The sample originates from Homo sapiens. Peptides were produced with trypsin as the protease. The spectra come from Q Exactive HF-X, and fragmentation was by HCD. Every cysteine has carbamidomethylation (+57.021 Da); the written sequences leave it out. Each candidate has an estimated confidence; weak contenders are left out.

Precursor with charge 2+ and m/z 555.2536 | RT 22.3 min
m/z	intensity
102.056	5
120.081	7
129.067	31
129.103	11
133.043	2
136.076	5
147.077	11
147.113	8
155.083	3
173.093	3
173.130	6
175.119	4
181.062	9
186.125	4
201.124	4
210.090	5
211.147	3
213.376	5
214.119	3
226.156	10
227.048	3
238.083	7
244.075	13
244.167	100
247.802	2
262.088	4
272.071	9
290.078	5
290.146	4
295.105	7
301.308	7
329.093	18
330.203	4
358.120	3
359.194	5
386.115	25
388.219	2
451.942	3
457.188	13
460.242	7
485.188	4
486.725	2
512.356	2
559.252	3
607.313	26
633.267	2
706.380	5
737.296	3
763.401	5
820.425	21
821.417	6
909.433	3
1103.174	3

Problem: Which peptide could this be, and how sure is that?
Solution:
1. ECGGVFTDPK (very high)

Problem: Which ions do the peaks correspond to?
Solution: y1 147.113; y2 244.167; y3 359.194; y4 460.242; y5 607.313; y6 706.380; y7 763.401; y8 820.425; b2 290.078; y1-H2O 129.103; y2-H2O 226.156; b2-H2O 272.071; b3-H2O 329.093; b4-H2O 386.115; b5-H2O 485.188; a1 102.056; a2 262.088; int. GGV 214.119; imm F 120.081; imm C(cam) 133.043

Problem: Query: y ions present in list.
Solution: y1, y2, y3, y4, y5, y6, y7 and y8.

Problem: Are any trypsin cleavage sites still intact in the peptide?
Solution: No site was missed.

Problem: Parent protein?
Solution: Tumor necrosis factor-inducible gene 6 protein (TNFAIP6, P98066), residues 134 to 143.

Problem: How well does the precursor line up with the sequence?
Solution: +6.1 ppm, based on a calculated m/z of 555.2502.